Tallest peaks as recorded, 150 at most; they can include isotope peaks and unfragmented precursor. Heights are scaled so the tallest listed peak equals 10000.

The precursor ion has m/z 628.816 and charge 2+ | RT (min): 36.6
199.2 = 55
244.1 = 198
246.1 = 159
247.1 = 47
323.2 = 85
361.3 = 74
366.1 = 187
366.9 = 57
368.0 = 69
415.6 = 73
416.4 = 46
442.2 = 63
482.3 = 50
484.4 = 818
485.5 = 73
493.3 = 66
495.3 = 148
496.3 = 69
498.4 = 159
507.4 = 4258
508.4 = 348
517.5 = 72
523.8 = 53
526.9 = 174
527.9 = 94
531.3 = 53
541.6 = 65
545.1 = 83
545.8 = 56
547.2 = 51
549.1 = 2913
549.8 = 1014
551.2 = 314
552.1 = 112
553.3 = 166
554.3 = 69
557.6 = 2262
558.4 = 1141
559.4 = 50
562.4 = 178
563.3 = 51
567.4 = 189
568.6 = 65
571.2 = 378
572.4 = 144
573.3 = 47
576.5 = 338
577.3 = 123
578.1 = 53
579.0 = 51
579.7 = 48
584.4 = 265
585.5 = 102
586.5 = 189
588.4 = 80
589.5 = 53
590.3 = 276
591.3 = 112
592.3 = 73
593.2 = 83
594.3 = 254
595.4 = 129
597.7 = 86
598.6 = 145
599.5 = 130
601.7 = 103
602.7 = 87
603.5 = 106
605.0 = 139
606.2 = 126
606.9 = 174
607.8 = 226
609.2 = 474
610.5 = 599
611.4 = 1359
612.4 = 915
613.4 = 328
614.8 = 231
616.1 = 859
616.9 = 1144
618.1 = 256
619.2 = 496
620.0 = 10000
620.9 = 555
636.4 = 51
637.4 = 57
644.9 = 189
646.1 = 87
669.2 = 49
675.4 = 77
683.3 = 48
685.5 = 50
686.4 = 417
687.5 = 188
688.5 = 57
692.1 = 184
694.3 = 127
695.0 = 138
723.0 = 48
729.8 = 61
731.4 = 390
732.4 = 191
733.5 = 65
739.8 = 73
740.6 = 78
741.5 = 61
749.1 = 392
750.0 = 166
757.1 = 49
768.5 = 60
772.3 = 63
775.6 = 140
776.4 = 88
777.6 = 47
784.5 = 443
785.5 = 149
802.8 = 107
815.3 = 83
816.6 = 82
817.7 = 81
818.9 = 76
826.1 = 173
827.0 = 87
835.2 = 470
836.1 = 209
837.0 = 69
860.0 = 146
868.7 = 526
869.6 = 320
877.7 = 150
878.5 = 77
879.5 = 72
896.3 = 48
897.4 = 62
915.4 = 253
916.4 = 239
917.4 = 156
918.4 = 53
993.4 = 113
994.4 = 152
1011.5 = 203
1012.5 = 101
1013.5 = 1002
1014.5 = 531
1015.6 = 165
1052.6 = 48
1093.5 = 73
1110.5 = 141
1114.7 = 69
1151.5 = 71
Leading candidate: AATPTEPVEDVK (90%)
PTMs: none
Explained intensity: 46%
Cleavages seen: 4 of 11
Source protein: Preprotein translocase subunit YajC (yajC, R4ZC07)
Protein positions: 85-96
Protein's organism: Streptococcus agalactiae
Measured neutral mass: 1255.617 Da
Order taken from the database: P4-E6, P7-D10, V11-K12
Fragment matches: 507.4 y9^2+ | 549.1 y10-H2O^2+ | 557.6 y10^2+ | 571.2 b6 | 620.0 p-H2O^2+ | 686.4 y6 | 687.5 y6 13C | 1011.5 b10 | 1012.5 b10 13C | 1013.5 y9 | 1014.5 y9 13C

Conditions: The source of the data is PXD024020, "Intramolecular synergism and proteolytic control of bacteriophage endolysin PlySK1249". Organisms in this study: Streptococcus agalactiae FSL S3-026 and Streptococcus dysgalactiae subsp. equisimilis SK1249. Protein cleavage by trypsin. Fragment m/z values are accurate only to about 0.5.